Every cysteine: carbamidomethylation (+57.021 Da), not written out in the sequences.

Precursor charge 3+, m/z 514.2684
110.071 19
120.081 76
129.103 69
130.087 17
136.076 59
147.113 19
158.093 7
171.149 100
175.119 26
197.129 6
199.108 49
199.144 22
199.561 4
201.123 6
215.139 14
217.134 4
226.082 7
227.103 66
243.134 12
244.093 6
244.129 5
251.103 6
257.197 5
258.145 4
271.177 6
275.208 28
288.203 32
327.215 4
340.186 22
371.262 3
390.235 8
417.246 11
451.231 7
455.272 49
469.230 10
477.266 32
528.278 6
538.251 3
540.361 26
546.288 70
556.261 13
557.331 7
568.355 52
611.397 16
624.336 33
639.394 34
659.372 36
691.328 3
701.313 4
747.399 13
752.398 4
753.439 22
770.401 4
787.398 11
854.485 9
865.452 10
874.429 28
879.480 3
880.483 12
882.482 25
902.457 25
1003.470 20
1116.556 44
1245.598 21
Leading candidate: VVPELESYFSDKK
Confidence: 0.99
Mods: none; Calculated mass: 1539.7821 Da; Cleavages seen: 11 of 12; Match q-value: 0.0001; Protein: SmIrV1 protein (Q04702); Measured neutral mass: 1539.783 Da
Fragment annotation: 171.149 a2, 120.081 F immonium, 129.103 y1-H2O, 136.076 Y immonium, 1116.556 y9, 624.336 y5, 477.266 y4, 874.429 y7, 275.208 y2, 340.186 int PEL, 199.144 b2, 1245.598 y10, 1003.470 y8, 147.113 y1, 130.087 y1-NH3, 556.261 int PELES, 787.398 y6, 469.230 int PELE, 390.235 y3, 257.197 y2-H2O

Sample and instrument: Material from Schistosoma mansoni was analysed. Sample conditions: material: esophageal fragment; time: adult, 45 days after mouse infection. The protease used was trypsin.